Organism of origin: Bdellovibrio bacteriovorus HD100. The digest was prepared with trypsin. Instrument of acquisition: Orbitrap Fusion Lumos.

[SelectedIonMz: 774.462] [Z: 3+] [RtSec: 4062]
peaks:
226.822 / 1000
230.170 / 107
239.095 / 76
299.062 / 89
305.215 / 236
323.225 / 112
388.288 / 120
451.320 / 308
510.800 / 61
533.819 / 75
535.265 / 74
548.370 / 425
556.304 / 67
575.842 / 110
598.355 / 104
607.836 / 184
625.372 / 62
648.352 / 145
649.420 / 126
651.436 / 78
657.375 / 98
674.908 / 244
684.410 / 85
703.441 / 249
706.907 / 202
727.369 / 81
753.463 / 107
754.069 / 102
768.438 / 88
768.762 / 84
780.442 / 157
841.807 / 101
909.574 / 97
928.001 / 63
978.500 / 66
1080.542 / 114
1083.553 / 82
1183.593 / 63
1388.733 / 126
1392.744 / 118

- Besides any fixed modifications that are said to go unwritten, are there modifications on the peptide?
  Yes: a TMTpro tag on the N-terminus, a TMTpro tag on K2, oxidation on M5 and a TMTpro tag on K12.

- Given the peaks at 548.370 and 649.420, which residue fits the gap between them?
  The residue matching the gap of 101.050 is threonine (T), residue mass 101.048.

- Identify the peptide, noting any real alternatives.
  [TMTpro]-DK[TMTpro]TNM[Oxidation]VVFLTPK[TMTpro] - 99%

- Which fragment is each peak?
  548.37 [y2]; 451.32 [y1]; 305.22 [whole tag]; 706.91 [b7^2]; 607.84 [b5^2]; 780.44 [b8^2]; 649.42 [y3]; 657.38 [b6^2]; 909.57 [y5]

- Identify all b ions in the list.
  b5, b6, b7 and b8.

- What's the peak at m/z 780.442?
  The m/z 780.442 peak is b8^2, meaning the first 8 residues (DKTNMVVF), charge 2+.

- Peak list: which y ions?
  y1, y2, y3 and y5.